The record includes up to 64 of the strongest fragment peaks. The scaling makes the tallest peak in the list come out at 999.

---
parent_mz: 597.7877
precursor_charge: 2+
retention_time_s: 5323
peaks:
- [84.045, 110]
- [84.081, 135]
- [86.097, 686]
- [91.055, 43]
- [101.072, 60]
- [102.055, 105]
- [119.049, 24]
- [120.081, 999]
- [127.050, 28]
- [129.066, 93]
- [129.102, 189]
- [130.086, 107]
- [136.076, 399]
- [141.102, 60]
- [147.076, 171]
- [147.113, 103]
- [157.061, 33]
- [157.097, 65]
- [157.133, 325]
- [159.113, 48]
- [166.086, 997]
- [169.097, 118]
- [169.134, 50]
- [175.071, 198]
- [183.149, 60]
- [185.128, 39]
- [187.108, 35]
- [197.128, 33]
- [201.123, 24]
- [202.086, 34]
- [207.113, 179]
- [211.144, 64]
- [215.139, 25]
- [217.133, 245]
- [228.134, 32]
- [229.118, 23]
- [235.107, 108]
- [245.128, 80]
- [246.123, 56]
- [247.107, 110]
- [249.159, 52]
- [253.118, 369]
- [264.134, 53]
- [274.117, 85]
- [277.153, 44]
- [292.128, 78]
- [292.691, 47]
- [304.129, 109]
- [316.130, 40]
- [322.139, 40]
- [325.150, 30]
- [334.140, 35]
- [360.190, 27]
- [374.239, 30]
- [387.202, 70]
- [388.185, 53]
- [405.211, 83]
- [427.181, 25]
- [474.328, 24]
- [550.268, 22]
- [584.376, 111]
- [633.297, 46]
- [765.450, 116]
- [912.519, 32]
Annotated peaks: 120.081 immonium F, 166.086 y1, 86.097 immonium L/I, 136.076 immonium Y, 253.118 y2, 175.071 int(SS), 147.076 int(SS-CO), 169.097 int(SV-H2O), 84.045 immonium Q-NH3, 235.107 y2-H2O, 274.117 b2-H2O, 405.211 b3, 292.128 b2, 387.202 b3-H2O, 101.072 a1, 264.134 a2, 388.185 b3-NH3, 249.159 int(YL-CO), 159.113 int(SV-CO), 277.153 int(YL), 322.139 y3-H2O, 187.108 int(SV), 157.061 int(SS-H2O), 550.268 b4-H2O
Candidate sequences:
#1 QYLYTSVSSF | 0.90
PTMs: none; Formula: C56H79N11O18; Residues the ladder does not order: Q1-Y2, Y4-S8

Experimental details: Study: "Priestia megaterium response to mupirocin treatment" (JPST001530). Taxon: Priestia megaterium NBRC 15308 = ATCC 14581. Conditions of this sample: strain: NBRC 15308 (ATCC 14581). Proteins were subjected to digestion with trypsin. MS used: Q Exactive.